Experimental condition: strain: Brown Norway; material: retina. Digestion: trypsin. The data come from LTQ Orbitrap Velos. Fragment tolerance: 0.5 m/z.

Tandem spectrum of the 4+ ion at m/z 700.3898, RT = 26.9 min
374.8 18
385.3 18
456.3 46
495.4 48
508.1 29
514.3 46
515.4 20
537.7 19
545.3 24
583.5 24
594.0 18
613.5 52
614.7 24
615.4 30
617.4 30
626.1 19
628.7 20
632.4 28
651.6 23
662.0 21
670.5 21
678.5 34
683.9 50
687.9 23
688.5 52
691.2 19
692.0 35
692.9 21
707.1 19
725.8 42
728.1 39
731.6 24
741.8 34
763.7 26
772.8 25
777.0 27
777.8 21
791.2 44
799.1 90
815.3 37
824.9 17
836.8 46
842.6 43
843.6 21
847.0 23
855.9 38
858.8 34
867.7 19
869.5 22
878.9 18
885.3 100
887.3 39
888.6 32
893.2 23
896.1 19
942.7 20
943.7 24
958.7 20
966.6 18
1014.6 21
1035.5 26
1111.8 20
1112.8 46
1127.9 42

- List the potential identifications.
  #1 ILRPGGC[+57.0215]LFLKEPVETTGVNNDKIK - 99%

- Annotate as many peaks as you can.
  b9(2+) 508.1, y10(2+) 545.3, y5 617.4, b11(2+) 628.7, y6 731.6, b13(2+) 741.8, y14(2+) 772.8, b14(2+) 791.2, y15(2+) 836.8, b15(2+) 855.9, b8 867.7, y8-H2O 869.5, y8 887.3, y16(2+) 893.2, y24(3+) 896.1, y17(2+) 966.6, b9 1014.6

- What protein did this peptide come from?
  Anamorsin (Ciapin1, Q5XID1), residues 86 to 110.

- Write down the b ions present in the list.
  b8, b9, b11, b13, b14 and b15.

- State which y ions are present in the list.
  y5, y6, y8, y10, y14, y15, y16, y17 and y24.